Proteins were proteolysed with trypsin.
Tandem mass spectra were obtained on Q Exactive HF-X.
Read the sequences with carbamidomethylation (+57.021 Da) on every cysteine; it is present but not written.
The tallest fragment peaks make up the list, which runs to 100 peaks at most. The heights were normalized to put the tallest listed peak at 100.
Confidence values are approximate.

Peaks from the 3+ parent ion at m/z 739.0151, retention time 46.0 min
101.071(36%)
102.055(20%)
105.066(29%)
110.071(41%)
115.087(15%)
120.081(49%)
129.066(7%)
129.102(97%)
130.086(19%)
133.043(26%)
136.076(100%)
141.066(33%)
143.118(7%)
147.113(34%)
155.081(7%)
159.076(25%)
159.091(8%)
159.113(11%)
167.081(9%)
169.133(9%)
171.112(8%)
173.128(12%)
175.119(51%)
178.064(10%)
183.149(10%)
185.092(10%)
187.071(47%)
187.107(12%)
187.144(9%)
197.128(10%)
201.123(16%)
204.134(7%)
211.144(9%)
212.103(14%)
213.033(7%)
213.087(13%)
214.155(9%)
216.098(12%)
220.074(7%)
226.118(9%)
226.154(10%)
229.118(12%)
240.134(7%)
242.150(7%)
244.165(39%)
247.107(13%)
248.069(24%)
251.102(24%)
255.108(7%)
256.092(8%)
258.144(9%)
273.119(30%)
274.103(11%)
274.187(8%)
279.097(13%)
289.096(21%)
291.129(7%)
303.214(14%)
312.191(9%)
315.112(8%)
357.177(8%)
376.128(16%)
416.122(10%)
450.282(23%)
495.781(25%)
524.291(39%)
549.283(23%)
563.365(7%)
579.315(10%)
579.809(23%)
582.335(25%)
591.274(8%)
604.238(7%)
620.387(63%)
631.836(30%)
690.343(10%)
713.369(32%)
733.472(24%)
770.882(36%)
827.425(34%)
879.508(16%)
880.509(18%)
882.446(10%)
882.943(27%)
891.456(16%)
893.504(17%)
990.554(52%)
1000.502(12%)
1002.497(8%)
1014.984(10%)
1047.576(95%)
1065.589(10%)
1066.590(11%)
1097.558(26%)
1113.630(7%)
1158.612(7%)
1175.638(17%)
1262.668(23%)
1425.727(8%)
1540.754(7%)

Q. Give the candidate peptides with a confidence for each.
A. ADSCQLDYSQGPCLGLFKR (prob. 99%)

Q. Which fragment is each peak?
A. 101.071 is immonium Q, 120.081 is immonium F, 133.043 is immonium C(cam), 136.076 is immonium Y, 143.118 is internal LG-CO, 155.081 is internal GP, 159.076 is a2, 171.112 is internal LG, 175.119 is y1, 187.071 is b2, 201.123 is internal LD-CO, 214.155 is internal QL-CO, 216.098 is internal SQ, 220.074 is internal SC-CO, 229.118 is internal LD, 242.150 is internal QL, 248.069 is internal SC, 251.102 is internal YS, 255.108 is internal SQG-H2O, 256.092 is b3-H2O, 273.119 is internal SQG, 274.103 is b3, 279.097 is internal DY, 289.096 is internal CQ, 303.214 is y2, 315.112 is internal GPC, 357.177 is internal QLD, 376.128 is internal SCQ, 416.122 is b4-H2O, 450.282 is y3, 495.781 is y8++, 524.291 is y9++, 563.365 is y4, 579.809 is y10-NH3++, 620.387 is y5, 631.836 is y11++, 713.369 is y12++, 733.472 is y6, 770.882 is y13++, 827.425 is y14++, 882.446 is y15-H2O++, 882.943 is y15-NH3++, 891.456 is y15++, 893.504 is y7, 990.554 is y8, 1014.984 is y17++, 1047.576 is y9, 1158.612 is y10-NH3, 1175.638 is y10, 1262.668 is y11, 1425.727 is y12, 1540.754 is y13